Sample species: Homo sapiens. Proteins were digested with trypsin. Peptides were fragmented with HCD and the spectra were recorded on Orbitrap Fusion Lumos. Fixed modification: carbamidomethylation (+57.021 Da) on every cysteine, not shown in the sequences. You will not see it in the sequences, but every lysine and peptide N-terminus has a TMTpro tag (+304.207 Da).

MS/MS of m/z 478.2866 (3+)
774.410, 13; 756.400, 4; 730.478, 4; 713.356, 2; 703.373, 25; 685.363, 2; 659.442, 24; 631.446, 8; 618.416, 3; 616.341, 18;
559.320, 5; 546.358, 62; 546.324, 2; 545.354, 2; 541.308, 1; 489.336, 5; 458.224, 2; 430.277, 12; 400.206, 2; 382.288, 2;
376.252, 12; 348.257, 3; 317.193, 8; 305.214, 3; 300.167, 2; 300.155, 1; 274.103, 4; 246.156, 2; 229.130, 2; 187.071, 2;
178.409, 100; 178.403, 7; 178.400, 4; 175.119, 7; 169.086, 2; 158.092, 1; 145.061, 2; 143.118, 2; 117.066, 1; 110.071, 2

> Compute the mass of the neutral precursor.
Subtract 1.00728 from the m/z and multiply the result by 3: 1431.838 Da.

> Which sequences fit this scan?
#1 ALGLASGELAAR - very high, 99%

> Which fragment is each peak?
117.066 internal SG-CO
145.061 internal SG
158.092 y1-NH3
175.119 y1
187.071 internal GE
229.130 y2-NH3
246.156 y2
274.103 internal SGE
300.155 internal GEL
300.167 y3-NH3
305.214 intact tag
317.193 y3
348.257 a1
376.252 b1
430.277 y4
489.336 b2
541.308 y5-H2O
546.358 b3
559.320 y5
616.341 y6
631.446 a4
659.442 b4
685.363 y7-H2O
703.373 y7
730.478 b5
756.400 y8-H2O
774.410 y8

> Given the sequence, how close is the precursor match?
The theoretical m/z is 478.2863, which gives an error of +0.7 ppm.